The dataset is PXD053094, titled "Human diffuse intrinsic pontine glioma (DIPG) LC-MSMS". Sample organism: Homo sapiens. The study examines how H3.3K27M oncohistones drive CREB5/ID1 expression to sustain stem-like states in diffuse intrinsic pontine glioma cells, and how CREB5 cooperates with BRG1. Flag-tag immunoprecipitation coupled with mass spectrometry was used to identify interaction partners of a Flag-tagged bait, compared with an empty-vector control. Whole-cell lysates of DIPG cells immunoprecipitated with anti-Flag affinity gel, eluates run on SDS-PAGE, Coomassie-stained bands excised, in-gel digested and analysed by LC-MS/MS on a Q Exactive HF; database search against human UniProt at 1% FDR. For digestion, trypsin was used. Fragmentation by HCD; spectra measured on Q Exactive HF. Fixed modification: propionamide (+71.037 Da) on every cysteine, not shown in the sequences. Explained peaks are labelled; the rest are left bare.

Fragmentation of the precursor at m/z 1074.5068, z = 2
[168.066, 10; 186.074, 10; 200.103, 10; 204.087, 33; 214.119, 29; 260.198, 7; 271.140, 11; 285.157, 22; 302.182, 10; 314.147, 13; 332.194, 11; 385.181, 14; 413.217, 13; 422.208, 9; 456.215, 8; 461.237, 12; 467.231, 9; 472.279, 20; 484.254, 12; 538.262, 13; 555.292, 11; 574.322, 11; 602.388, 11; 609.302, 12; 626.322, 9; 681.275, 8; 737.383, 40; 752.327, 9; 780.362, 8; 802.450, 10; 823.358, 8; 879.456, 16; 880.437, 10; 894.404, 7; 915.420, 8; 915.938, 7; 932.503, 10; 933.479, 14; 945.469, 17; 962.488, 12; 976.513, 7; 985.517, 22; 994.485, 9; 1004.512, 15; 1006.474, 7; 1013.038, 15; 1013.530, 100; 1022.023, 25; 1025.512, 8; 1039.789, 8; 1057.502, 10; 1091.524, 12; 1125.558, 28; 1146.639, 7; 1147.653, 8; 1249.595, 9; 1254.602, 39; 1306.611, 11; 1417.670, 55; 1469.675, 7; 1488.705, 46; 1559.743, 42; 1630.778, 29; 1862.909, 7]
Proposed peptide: unidentified
Neutral mass: 2146.999 Da